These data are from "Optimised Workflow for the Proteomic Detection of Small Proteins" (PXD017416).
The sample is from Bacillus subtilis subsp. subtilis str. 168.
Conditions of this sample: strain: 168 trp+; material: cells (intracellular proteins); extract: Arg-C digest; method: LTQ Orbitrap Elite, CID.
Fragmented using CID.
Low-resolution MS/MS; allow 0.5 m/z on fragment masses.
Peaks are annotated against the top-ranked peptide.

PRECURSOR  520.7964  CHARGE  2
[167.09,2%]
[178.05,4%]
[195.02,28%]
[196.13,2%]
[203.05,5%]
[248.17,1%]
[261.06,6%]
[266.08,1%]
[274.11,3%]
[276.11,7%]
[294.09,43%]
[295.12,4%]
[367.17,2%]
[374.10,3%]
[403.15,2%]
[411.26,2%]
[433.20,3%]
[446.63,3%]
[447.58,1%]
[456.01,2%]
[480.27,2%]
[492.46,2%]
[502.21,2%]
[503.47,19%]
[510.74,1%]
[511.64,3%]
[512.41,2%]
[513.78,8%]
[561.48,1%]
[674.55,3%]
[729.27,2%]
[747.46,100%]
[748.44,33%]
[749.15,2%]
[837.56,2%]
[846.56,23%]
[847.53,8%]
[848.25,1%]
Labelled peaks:
167.09: a2
195.02: b2
276.11: b3-H2O
294.09: b3
367.17: y3
480.27: y4
674.55: b7
747.46: y7
748.44: y7 iso1
837.56: b8
846.56: y8
847.53: y8 iso1
Best hit: GHVPGIIYGK [99%]
Molecular formula: C49H77N13O12
Precursor error: -3.1 ppm
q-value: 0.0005
Taxon: Bacillus subtilis
Observed mass: 1039.578 Da